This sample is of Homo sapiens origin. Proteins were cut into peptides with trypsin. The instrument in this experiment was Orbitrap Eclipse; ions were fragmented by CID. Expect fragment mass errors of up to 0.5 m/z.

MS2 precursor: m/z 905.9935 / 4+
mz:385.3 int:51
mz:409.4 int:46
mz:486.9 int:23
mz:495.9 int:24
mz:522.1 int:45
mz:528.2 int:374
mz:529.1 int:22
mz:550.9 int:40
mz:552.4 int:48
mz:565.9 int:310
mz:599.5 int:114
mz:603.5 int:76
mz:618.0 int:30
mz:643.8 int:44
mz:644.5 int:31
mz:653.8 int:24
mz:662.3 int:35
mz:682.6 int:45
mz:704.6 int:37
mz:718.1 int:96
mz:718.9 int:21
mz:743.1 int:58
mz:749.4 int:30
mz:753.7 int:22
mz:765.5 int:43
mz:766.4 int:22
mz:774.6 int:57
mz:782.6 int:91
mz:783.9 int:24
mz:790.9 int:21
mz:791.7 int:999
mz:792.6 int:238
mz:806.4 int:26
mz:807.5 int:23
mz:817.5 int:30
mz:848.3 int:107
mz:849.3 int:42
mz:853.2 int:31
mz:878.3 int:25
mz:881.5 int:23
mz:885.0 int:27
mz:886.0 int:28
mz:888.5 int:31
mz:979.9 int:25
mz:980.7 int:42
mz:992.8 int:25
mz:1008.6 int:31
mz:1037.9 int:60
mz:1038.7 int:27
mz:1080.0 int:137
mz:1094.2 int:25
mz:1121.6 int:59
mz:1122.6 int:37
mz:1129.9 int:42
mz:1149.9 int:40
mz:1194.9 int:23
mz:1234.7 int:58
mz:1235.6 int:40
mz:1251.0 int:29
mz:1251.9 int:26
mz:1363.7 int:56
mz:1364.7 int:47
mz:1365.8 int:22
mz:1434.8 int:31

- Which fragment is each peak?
  385.3  y3 +PLR
817.5  y4 +K(+304.21)
565.9  y7++ +PTD
791.7  y11++
848.3  y12++ +L
1094.2  y16++
1129.9  y17++ +A
662.3  b4
749.4  b5 +S
806.4  b6 +G
1008.6  b8 +TT
1121.6  b9 +L
1234.7  b10 +L
1363.7  b11 +E
1434.8  b12 +A
718.1  b12++
1080.0  b25+++
782.6  y11-H2O++
1122.6  b9 M+1
1235.6  b10 M+1
1364.7  b11 M+1

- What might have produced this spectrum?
  (+304.21)-DGNASGTTLLEALDC(+47.98)ILPPTRPTDK(+304.21)PLR [85%]; alternatively something unlisted [15%]

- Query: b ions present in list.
  b4, b5, b6, b8, b9, b10, b11, b12 and b25.